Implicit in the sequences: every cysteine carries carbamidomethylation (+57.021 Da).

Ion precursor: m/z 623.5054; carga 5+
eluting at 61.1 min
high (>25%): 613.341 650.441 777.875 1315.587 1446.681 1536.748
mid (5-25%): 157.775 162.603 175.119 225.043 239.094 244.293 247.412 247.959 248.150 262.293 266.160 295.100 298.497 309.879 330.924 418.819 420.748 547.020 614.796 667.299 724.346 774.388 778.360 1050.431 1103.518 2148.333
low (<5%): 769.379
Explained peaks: [(175.12, "y1"), (248.15, "b2-H2O"), (266.16, "b2"), (613.34, "y5"), (667.30, "b13^2"), (777.88, "y14^2"), (1103.52, "y9"), (1315.59, "b13-H2O"), (1446.68, "b14"), (1536.75, "y14-H2O")]
Call: HKPPEHGGFDSGSLISGVAHTTQCPLNNR
Posterior probability: 90%
Elemental formula: C132H205N43O43S | Mass error: +0.3 ppm | Share of listed intensity explained: 56% | From protein: E3 ubiquitin-protein ligase CBL (LOC113054363, A0A6P6KWM6) | Position in protein: 721-749

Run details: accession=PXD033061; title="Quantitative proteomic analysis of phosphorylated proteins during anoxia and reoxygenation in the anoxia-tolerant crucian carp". The specimen is from Carassius carassius. Brain tissue lysed, acetone-precipitated, reduced, alkylated and trypsin-digested; phosphopeptides enriched on TiO2; nano-LC C18 50 cm, 180 min gradient; Q Exactive data-dependent top-10 HCD, label-free quantitation. The sample: material: brain; extract: phosphopeptides (TiO2 enrichment). enzyme=trypsin. Spectrometer: Q Exactive.